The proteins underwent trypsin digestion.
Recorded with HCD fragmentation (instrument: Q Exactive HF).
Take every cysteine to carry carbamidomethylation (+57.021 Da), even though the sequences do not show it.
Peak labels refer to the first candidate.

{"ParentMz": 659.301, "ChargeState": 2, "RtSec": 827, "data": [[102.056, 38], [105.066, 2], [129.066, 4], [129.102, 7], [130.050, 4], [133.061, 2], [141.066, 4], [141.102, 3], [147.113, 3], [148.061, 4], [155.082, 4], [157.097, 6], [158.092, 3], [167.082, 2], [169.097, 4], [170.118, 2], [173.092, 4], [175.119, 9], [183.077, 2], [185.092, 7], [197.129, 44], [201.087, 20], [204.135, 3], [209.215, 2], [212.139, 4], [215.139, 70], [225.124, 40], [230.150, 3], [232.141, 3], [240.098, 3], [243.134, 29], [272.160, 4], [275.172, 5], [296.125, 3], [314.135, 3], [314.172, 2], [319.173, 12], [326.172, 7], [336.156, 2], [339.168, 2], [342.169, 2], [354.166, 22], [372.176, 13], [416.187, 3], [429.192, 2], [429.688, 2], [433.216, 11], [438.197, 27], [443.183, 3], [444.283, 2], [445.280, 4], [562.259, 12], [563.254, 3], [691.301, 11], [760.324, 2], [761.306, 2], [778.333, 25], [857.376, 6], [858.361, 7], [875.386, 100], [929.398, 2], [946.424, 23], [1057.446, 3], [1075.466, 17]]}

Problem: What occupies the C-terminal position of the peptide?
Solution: Arginine (R)

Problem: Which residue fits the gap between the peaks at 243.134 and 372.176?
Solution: The match is glutamate (E): gap 129.042, residue mass 129.043.

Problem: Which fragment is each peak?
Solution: a1 (102.056); int. AP-CO (141.102); int. PS-CO (157.097); y1-NH3 (158.092); int. PS-H2O (167.082); int. AP (169.097); int. EA-CO (173.092); y1 (175.119); int. EA-H2O (183.077); int. PS (185.092); int. EA (201.087); a2 (215.139); b2-H2O (225.124); y2 (232.141); b2 (243.134); int. PSE-H2O (296.125); int. PSE (314.135); int. LEA (314.172); y3 (319.173); b3-H2O (354.166); b3 (372.176); y4-NH3 (416.187); y8-H2O++ (429.192); y8-NH3++ (429.688); y4 (433.216); y8++ (438.197); y5 (562.259); y6 (691.301); y7-H2O (760.324); y7-NH3 (761.306); y7 (778.333); y8-H2O (857.376); y8-NH3 (858.361); y8 (875.386); y9-NH3 (929.398); y9 (946.424); y10-H2O (1057.446); y10 (1075.466)

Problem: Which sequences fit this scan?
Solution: {"ELEAPSEENSGR": "99%"}